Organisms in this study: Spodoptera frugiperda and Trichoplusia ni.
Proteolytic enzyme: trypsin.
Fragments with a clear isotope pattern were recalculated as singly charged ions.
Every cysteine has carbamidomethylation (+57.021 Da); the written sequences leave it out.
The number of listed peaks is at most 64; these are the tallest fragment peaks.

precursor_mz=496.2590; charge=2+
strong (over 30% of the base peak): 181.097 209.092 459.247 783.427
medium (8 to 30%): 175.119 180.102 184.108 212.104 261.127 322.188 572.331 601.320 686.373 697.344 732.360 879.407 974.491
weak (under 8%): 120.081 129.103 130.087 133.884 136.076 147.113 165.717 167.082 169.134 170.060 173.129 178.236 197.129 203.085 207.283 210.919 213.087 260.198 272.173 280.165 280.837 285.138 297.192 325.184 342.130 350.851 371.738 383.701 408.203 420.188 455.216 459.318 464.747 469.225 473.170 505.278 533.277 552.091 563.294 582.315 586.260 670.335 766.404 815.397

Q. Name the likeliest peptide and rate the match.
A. [Gln->pyro-Glu]-QPPNIHFR
Posterior probability: 99%

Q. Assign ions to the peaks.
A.
120.08  imm F
175.12  y1
181.10  a2
184.11  PN-CO internal
209.09  b2
212.10  PN internal
322.19  y2
383.70  y6-NH3 2+
420.19  b4
459.25  y3
505.28  a5
533.28  b5
572.33  y4
670.34  b6
686.37  y5
766.40  y6-NH3
783.43  y6

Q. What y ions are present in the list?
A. y1, y2, y3, y4, y5 and y6.